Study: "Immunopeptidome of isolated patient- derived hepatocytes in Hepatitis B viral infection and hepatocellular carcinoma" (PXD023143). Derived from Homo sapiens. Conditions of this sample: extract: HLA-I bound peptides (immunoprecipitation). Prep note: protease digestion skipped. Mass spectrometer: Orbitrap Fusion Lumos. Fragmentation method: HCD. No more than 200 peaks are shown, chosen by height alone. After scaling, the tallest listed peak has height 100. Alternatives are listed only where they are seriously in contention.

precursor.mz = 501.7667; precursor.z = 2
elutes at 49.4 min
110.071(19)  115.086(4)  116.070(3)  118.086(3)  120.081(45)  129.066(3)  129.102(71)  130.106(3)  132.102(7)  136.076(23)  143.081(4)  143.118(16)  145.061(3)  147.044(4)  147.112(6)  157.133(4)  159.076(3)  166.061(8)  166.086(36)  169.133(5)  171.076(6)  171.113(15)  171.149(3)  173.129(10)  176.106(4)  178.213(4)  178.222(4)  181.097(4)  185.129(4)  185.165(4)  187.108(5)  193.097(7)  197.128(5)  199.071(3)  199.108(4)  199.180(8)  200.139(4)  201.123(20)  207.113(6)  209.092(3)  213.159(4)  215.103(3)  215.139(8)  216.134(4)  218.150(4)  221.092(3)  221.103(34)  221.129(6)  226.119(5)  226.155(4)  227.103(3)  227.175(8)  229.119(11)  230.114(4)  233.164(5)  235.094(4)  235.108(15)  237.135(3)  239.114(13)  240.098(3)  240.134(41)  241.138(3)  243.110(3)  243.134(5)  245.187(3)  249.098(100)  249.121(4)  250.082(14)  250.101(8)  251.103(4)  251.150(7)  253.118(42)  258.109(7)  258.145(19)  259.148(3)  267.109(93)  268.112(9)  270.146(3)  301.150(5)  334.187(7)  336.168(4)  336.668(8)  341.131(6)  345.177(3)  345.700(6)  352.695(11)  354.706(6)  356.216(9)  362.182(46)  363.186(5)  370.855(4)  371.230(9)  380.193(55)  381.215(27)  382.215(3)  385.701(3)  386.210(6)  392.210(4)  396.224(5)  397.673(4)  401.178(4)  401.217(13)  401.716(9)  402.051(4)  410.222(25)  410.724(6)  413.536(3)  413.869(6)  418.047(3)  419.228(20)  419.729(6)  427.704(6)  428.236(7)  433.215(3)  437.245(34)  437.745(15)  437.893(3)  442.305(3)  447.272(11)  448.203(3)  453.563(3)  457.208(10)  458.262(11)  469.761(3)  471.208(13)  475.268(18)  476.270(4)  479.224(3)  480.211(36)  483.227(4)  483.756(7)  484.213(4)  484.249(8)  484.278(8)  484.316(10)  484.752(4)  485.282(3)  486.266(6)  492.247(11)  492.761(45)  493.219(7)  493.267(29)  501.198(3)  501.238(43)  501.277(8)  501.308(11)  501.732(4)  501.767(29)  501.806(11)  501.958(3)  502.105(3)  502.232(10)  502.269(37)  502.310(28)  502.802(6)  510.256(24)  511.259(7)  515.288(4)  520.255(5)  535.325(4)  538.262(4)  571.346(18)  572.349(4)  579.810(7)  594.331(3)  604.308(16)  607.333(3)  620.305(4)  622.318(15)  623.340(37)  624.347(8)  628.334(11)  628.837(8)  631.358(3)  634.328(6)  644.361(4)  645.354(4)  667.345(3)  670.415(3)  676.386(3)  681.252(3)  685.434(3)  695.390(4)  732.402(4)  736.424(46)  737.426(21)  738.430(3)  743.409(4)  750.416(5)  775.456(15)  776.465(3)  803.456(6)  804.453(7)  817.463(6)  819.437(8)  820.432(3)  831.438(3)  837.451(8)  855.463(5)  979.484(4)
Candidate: EHLLAVSSF
Probability correct: 99%
Precursor mass error: +0.6 ppm
Bond coverage: 6 of 8
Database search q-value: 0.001
Measured neutral mass: 1001.519 Da
Residues whose order the peaks leave open: A5-S7
Matched peaks: 110.07 -> immonium H; 120.08 -> immonium F; 143.12 -> int. AV-CO; 157.13 -> int. LA-CO; 166.09 -> y1; 171.11 -> int. AV; 185.13 -> int. LA; 187.11 -> int. VS; 199.18 -> int. LL-CO; 227.18 -> int. LL; 235.11 -> y2-H2O; 239.11 -> a2; 240.13 -> int. AVS-H2O; 241.14 -> int. AVS-H2O isotope; 249.10 -> b2-H2O; 250.10 -> b2-H2O isotope; 251.15 -> int. HL; 253.12 -> y2; 258.15 -> int. AVS; 259.15 -> int. AVS isotope; 267.11 -> b2; 268.11 -> b2 isotope; 345.18 -> int. AVSS; 362.18 -> b3-H2O; 363.19 -> b3-H2O isotope; 371.23 -> int. LAVS; 380.19 -> b3; 410.22 -> b8-H2O++; 410.72 -> b8-H2O++ isotope; 419.23 -> b8++; 419.73 -> b8++ isotope; 428.24 -> y8-H2O++; 437.25 -> y8++; 437.75 -> y8++ isotope; 475.27 -> b4-H2O; 476.27 -> b4-H2O isotope; 492.25 -> y5-H2O; 492.76 -> parent-H2O++; 493.27 -> parent-H2O++ isotope; 501.77 -> parent++; 510.26 -> y5; 511.26 -> y5 isotope; 623.34 -> y6; 624.35 -> y6 isotope; 732.40 -> b7-H2O; 736.42 -> y7; 737.43 -> y7 isotope; 738.43 -> y7 2nd isotope; 750.42 -> b7; 819.44 -> b8-H2O; 837.45 -> b8